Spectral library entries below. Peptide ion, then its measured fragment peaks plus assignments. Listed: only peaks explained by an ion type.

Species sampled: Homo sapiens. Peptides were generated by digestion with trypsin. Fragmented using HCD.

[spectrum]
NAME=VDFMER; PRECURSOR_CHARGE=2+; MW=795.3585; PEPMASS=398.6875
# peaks
> (112.088, 4) [imm. R-NH3]
> (120.081, 64) [imm. F]
> (158.093, 9) [y1-NH3+]
> (175.120, 62) [y1+]
> (187.108, 42) [a2+]
> (215.103, 26) [b2+]
> (235.108, 9) [int(DF-CO)]
> (251.121, 5) [int(FM-CO)]
> (261.093, 4) [int(ME)]
> (263.102, 3) [int(DF)]
> (279.116, 2) [int(FM)]
> (286.151, 11) [y2-H2O+]
> (287.137, 10) [y2-NH3+]
> (304.161, 14) [y2+]
> (362.169, 3) [b3+]
> (418.176, 4) [y3-NH3+]
> (435.202, 27) [y3+]
> (565.248, 4) [y4-NH3+]
> (582.272, 100) [y4+]
> (679.283, 3) [y5-H2O+]
> (697.299, 47) [y5+]
Chance of being right: 98%

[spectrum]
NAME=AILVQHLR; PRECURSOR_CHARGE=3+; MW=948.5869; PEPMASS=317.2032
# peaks
> (110.071, 3) [imm. H]
> (157.134, 69) [a2+]
> (175.119, 16) [y1+]
> (185.129, 10) [b2+]
> (185.165, 45) [int(LV-CO)]
> (199.180, 6) [int(IL-CO)]
> (213.135, 4) [y3++]
> (213.160, 10) [int(LV)]
> (223.155, 1) [int(HL-CO)]
> (227.175, 3) [int(IL)]
> (228.134, 4) [int(VQ)]
> (251.150, 2) [int(HL)]
> (266.125, 2) [int(QH)]
> (268.650, 16) [y4-NH3++]
> (271.176, 1) [y2-NH3+]
> (277.164, 7) [y4++]
> (288.203, 12) [y2+]
> (326.698, 20) [y5++]
> (341.218, 1) [int(LVQ)]
> (365.192, 1) [int(VQH)]
> (374.728, 1) [y6-NH3++]
> (379.208, 3) [int(QHL)]
> (383.240, 25) [y6++]
> (408.235, 3) [y3-NH3+]
> (425.261, 40) [y3+]
> (439.782, 1) [y7++]
> (478.274, 2) [int(LVQH)]
> (535.310, 10) [y4-H2O+]
> (536.295, 15) [y4-NH3+]
> (553.320, 100) [y4+]
> (635.362, 3) [y5-NH3+]
> (652.388, 35) [y5+]
> (765.473, 4) [y6+]
Chance of being right: 99%